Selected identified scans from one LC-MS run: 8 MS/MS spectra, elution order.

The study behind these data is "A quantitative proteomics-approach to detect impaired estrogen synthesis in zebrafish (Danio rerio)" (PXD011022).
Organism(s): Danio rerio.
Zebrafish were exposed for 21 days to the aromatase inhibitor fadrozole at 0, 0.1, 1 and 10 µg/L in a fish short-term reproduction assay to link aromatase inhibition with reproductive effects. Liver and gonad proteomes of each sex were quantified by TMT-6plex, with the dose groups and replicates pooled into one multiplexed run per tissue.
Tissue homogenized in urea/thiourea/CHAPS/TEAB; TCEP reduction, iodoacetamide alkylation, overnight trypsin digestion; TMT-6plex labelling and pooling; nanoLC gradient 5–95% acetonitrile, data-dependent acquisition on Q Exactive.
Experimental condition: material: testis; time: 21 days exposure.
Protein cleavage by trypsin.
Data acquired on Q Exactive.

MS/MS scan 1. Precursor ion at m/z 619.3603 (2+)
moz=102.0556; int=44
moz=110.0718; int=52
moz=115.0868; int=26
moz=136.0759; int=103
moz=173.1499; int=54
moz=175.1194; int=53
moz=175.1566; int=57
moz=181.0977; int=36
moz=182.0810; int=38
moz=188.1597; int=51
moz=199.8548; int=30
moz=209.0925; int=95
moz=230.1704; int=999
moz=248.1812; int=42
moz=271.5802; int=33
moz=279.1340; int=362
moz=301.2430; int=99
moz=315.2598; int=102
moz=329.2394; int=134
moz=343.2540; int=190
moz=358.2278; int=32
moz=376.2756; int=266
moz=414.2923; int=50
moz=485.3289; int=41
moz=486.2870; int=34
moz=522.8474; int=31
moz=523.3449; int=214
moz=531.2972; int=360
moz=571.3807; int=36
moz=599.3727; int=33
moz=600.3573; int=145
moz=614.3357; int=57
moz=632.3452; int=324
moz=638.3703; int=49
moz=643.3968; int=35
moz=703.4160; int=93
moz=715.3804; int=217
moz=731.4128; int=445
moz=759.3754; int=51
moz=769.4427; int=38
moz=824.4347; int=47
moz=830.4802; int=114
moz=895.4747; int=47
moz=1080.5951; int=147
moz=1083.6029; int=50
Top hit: (+229.16)-LAADDFK(+229.16)
Assignment confidence: 0.99
Molecular formula: C51[13C]8H94N10[15N]2O16; Precursor error: -4.8 ppm
Peaks accounted for:
| m/z | ion |
|---|---|
| 230.17 | intact tag |
| 315.26 | a1 |
| 343.25 | b1 |
| 376.28 | y1 |
| 414.29 | b2 |
| 485.33 | b3 |
| 523.34 | y2 |
| 600.36 | b4 |
| 638.37 | y3 |
| 715.38 | b5 |
| 824.43 | y5 |
| 895.47 | y6 |

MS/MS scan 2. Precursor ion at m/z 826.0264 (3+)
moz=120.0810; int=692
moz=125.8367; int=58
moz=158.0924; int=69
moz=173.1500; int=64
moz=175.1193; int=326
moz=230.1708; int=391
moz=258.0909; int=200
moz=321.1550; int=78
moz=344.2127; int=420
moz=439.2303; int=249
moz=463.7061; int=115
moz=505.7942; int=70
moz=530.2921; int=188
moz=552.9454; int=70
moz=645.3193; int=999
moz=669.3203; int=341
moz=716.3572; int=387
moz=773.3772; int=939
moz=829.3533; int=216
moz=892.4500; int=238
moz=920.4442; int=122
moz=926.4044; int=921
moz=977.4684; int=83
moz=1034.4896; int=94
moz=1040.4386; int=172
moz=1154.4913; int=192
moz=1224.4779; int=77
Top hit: (+229.16)-NWDAGFGGGGSSNNPC(+57.02)TETYR
Assignment confidence: 0.99
Molecular formula: C101[13C]4H151N30[15N]O37S; Precursor error: -5.6 ppm
Peaks accounted for:
| m/z | ion |
|---|---|
| 120.08 | imm(F) |
| 158.09 | y1-NH3 |
| 175.12 | y1 |
| 230.17 | intact tag |
| 258.09 | internal PC(+57.02) |
| 321.16 | y2-NH3 |
| 344.21 | b1 |
| 439.23 | y3 |
| 463.71 | y7(2+) |
| 530.29 | b2 |
| 645.32 | b3 |
| 669.32 | y5 |
| 716.36 | b4 |
| 773.38 | b5 |
| 829.35 | y6 |
| 892.45 | a6 |
| 920.44 | b6 |
| 926.40 | y7 |
| 977.47 | b7 |
| 1034.49 | b8 |
| 1040.44 | y8 |
| 1154.49 | y9 |

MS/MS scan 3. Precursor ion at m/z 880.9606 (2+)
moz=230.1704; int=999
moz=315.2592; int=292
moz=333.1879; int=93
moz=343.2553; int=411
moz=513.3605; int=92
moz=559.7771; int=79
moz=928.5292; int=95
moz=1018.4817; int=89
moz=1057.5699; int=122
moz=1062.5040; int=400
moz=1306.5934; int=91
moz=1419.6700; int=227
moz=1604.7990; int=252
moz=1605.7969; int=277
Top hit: (+229.16)-ILGADTGAELEETGR
Assignment confidence: 0.90
Molecular formula: C71[13C]4H126N19[15N]O28; Precursor error: -5.0 ppm
Peaks accounted for:
| m/z | ion |
|---|---|
| 230.17 | intact tag |
| 315.26 | a1 |
| 333.19 | y3 |
| 343.26 | b1 |
| 513.36 | b3 |
| 928.53 | b8 |
| 1057.57 | b9 |
| 1062.50 | y10 |

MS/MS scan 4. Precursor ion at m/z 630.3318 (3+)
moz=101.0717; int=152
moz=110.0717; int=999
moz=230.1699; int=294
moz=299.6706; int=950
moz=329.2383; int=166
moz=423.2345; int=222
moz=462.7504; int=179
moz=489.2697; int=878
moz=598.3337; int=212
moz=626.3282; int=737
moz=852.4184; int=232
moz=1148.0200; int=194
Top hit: (+229.16)-VC(+57.02)HLQGINVTDFTR
Assignment confidence: 0.90
Molecular formula: C79[13C]4H134N23[15N]O24S; Precursor error: -4.9 ppm
Peaks accounted for:
| m/z | ion |
|---|---|
| 101.07 | imm(Q) |
| 110.07 | imm(H) |
| 230.17 | intact tag |
| 329.24 | b1 |
| 423.23 | y3 |
| 462.75 | b6(2+) |
| 489.27 | b2 |
| 598.33 | a3 |
| 626.33 | b3 |
| 852.42 | y7 |

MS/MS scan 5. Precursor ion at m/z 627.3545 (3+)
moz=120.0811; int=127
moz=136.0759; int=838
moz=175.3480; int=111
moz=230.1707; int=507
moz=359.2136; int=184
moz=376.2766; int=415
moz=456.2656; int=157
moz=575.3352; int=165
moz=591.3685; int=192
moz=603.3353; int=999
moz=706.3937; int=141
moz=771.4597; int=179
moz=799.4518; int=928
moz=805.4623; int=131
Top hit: (+229.16)-EPFPVIYVDSQK(+229.16)
Assignment confidence: 0.99
Molecular formula: C83[13C]8H140N16[15N]2O24; Precursor error: -4.3 ppm
Peaks accounted for:
| m/z | ion |
|---|---|
| 120.08 | imm(F) |
| 136.08 | imm(Y) |
| 230.17 | intact tag |
| 359.21 | b1 |
| 376.28 | y1 |
| 456.27 | b2 |
| 575.34 | a3 |
| 591.37 | y3 |
| 603.34 | b3 |
| 706.39 | y4 |
| 771.46 | a5 |
| 799.45 | b5 |
| 805.46 | y5 |

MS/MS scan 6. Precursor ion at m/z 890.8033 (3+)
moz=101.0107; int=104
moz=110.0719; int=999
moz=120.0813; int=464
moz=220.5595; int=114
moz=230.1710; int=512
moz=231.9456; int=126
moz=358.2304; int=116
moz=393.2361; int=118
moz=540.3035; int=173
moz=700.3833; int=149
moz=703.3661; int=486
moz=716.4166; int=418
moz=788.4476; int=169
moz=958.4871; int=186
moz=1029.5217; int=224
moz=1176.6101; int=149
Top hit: (+229.16)-YFYPSAAFIHQALSEPENK(+229.16)
Assignment confidence: 0.90
Molecular formula: C120[13C]8H186N26[15N]2O34; Precursor error: -0.5 ppm
Peaks accounted for:
| m/z | ion |
|---|---|
| 110.07 | imm(H) |
| 120.08 | imm(F) |
| 230.17 | intact tag |
| 393.24 | b1 |
| 540.30 | b2 |
| 703.37 | b3 |
| 716.42 | y4 |
| 958.49 | b6 |
| 1029.52 | b7 |
| 1176.61 | b8 |

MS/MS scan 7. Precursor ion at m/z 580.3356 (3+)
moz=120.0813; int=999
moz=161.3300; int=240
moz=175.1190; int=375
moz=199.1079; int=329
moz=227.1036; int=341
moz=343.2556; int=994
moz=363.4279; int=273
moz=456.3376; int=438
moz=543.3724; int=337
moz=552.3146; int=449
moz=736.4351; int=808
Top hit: (+229.16)-LISFSPELAYTIR
Assignment confidence: 0.99
Molecular formula: C79[13C]4H132N17[15N]O22; Precursor error: -1.1 ppm
Peaks accounted for:
| m/z | ion |
|---|---|
| 120.08 | imm(F) |
| 175.12 | y1 |
| 199.11 | internal PE-CO |
| 227.10 | internal PE |
| 343.26 | b1 |
| 456.34 | b2 |
| 543.37 | b3 |
| 552.31 | y4 |
| 736.44 | y6 |

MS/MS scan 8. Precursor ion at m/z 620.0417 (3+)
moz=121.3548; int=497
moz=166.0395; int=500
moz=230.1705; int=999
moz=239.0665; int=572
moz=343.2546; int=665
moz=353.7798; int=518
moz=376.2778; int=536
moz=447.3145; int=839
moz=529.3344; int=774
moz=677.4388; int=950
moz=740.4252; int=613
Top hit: (+229.16)-IWPNINTLLSTK(+229.16)
Assignment confidence: 0.90
Molecular formula: C81[13C]8H146N18[15N]2O22; Precursor error: -5.2 ppm
Peaks accounted for:
| m/z | ion |
|---|---|
| 230.17 | intact tag |
| 343.25 | b1 |
| 376.28 | y1 |
| 529.33 | b2 |
| 677.44 | y4 |
| 740.43 | b4 |